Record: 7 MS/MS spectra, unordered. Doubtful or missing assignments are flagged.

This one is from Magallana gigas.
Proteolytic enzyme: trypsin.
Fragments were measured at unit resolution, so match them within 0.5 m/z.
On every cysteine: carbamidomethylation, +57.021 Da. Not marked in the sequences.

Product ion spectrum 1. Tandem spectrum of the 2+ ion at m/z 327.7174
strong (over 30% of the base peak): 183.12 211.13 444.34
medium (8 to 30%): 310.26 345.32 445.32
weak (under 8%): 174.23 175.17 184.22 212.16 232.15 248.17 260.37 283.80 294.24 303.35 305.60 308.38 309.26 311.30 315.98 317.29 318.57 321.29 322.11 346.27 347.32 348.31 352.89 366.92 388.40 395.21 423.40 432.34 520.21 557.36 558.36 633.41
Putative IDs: unassigned

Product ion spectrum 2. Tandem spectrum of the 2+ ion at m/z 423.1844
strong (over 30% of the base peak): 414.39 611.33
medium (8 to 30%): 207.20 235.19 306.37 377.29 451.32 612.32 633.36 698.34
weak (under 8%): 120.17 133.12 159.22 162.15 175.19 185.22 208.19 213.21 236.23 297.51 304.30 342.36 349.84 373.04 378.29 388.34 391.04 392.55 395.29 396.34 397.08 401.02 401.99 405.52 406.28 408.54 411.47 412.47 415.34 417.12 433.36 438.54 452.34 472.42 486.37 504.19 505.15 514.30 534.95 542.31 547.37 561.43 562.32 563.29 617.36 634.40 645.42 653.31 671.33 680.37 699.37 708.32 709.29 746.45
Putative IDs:
- DPEEAER: 30%
Ions assigned: 175.19: y1, 185.22: a2, 213.21: b2, 304.30: y2, 414.39: precursor-H2O^2+, 486.37: y4-H2O, 504.19: y4, 505.15: y4 13C, 633.36: y5, 634.40: y5 13C, 671.33: b6

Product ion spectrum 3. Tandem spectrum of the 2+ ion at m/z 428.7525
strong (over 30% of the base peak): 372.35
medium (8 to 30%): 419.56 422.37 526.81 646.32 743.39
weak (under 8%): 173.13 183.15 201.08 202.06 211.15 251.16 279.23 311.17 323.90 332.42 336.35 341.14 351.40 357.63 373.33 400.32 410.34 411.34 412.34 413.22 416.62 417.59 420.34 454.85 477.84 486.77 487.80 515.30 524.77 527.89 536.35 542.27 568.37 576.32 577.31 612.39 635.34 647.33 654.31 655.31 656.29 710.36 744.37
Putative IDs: none found

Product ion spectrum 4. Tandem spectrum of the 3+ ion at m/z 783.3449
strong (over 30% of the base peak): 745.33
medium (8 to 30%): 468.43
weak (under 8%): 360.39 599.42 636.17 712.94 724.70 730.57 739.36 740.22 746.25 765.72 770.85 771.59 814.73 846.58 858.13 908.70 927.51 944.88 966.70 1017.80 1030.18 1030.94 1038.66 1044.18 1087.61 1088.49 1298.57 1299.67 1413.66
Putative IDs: unassigned

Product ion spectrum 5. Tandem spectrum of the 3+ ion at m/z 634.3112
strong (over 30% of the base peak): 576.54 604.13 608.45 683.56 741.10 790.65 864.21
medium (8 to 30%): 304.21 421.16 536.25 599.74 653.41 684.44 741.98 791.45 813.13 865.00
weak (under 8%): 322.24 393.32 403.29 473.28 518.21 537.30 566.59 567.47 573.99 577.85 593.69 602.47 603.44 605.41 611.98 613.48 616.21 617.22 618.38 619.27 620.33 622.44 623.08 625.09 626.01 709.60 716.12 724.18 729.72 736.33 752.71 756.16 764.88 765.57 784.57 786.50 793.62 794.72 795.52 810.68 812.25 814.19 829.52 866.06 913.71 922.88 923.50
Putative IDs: not identified

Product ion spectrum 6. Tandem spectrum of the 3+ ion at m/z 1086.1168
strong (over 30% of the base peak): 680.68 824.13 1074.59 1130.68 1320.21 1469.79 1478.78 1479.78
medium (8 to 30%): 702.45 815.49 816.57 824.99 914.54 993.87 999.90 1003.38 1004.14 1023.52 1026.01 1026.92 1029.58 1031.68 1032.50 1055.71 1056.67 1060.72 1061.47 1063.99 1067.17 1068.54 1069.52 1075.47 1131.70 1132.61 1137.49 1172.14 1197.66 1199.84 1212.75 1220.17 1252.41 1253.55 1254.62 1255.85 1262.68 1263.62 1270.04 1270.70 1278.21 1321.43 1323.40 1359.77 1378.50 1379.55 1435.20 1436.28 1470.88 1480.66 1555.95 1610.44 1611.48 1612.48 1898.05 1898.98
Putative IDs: no reliable match

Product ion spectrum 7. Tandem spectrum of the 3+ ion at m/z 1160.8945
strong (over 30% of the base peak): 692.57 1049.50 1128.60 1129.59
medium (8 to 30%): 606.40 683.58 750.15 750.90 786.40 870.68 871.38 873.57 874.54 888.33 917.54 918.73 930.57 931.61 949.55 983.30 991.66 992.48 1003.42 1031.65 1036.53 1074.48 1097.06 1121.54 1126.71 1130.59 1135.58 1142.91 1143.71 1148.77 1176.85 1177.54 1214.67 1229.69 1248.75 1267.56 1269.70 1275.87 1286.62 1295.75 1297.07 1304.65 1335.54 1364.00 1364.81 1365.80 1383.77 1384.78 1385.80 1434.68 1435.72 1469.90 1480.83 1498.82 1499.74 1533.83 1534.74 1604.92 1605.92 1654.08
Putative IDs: unidentified